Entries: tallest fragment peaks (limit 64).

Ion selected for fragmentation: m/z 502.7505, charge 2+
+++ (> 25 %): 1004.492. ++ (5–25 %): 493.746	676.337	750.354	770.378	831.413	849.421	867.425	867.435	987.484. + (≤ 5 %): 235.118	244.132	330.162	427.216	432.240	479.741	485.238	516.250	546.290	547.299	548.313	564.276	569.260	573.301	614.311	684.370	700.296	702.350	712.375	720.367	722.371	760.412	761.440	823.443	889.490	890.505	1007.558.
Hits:
- HPK[hydroxyisobutyryl]DWVH (90%)
Modified residues: hydroxyisobutyrylation on K3 | Chemical formula: C47H65N13O12 | Precursor mass error: -1.1 ppm | Backbone bonds with an ion: 5 of 6 | Protein: Oxygen-dependent coproporphyrinogen-III oxidase, mitochondrial (Cpox, P36552) | Observed mass: 1003.486 Da
Peak identities:
y5 770.378
y6 867.435
b2 235.118
b4 564.276
b5 750.354
b6 849.421
b6-H2O 831.413
precursor-H2O^2 493.746
precursor 1004.492
int(PK[hydroxyisobutyryl]D) 427.216

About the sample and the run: Source species: Mus musculus. Conditions of this sample: material: kidney. Proteins were cut into peptides with trypsin. Data were collected on timsTOF Pro. Where isotope peaks gave a fragment's charge, it was converted to its singly charged m/z.